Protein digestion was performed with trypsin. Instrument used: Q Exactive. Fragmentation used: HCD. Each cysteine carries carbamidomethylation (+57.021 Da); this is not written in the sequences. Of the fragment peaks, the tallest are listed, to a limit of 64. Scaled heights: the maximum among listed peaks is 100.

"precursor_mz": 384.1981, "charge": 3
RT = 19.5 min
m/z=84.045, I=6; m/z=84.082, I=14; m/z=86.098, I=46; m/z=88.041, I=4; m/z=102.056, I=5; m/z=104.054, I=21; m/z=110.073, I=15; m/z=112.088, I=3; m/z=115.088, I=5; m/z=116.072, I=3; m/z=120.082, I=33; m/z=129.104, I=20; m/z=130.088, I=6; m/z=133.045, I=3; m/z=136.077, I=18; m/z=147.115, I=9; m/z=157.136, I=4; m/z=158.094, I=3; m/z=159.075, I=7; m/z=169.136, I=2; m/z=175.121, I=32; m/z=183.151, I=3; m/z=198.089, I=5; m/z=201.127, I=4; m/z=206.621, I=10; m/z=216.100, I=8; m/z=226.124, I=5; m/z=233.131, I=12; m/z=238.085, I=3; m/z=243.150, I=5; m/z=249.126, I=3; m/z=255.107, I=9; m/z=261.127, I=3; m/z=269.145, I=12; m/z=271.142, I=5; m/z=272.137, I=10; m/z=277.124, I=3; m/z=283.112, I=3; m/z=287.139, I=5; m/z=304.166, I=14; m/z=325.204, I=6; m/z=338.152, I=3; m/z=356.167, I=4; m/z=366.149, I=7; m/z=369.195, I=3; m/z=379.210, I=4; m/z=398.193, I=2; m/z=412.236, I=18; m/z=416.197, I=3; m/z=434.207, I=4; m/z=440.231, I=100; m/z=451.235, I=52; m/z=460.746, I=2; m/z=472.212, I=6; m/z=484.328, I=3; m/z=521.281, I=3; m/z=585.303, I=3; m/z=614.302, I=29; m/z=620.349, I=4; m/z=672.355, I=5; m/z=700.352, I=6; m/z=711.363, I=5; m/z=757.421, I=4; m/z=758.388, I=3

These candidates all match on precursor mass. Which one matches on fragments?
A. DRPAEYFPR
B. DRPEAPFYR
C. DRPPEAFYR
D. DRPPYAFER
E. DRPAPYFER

Candidate E.

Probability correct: 99%
Marked peaks: y1 175.121, y2 304.166, y3 451.235, y3²⁺ 226.124, y4 614.302, b2 272.137, b3 369.195, b4 440.231, b5²⁺ 269.145, b6 700.352, y1-NH3 158.094, y2-NH3 287.139, y3-NH3 434.207, a1 88.041, a4 412.236, a6 672.355, internal-PY-CO 233.131, internal-FE-CO 249.126, internal-PY 261.127, internal-FE 277.124, internal-RPA 325.204, E-H2O immonium 84.045, E immonium 102.056, R-NH3 immonium 112.088, F immonium 120.082, Y immonium 136.077